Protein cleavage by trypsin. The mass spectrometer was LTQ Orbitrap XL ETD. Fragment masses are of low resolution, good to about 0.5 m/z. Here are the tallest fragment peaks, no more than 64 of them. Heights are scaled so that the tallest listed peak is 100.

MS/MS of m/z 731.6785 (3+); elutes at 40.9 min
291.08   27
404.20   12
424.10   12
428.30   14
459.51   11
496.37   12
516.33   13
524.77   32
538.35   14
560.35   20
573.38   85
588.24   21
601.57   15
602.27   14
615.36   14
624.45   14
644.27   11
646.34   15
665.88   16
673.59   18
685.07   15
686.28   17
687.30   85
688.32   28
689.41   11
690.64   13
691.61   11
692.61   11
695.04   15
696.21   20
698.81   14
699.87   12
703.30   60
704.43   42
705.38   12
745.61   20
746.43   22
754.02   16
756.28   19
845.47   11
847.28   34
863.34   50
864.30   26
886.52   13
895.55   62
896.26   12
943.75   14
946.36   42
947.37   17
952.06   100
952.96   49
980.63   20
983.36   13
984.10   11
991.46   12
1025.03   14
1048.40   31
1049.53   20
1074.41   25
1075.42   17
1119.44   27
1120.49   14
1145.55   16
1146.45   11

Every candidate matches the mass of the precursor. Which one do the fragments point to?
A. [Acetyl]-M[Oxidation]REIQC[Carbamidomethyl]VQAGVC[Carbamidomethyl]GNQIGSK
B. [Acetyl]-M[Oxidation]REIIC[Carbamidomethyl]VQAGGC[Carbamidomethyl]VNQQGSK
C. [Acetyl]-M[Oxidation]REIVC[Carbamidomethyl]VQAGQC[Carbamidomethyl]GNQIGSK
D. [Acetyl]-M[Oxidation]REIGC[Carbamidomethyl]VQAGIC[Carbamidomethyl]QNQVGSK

C: [Acetyl]-M[Oxidation]REIVC[Carbamidomethyl]VQAGQC[Carbamidomethyl]GNQIGSK. A count of matched b and y ions gives 11 for A, 5 for B, 28 for C and 6 for D.

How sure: 99%
Assigned peaks:
291.08 y3
404.20 y4
646.34 y6
703.30 y7
863.34 y8
991.46 y9
496.37 y9++
1048.40 y10
524.77 y10++
1119.44 y11
560.35 y11++
624.45 y12++
754.02 y14++
588.24 b4
687.30 b5
847.28 b6
424.10 b6++
946.36 b7
1074.41 b8
1145.55 b9
573.38 b9++
665.88 b11++
895.55 b15++
952.06 b16++
980.63 b17++
686.28 y7-NH3
688.32 b5 M+1
864.30 y8 M+1
947.37 b7 M+1
1049.53 y10 M+1
1075.42 b8 M+1
1120.49 y11 M+1
1146.45 b9 M+1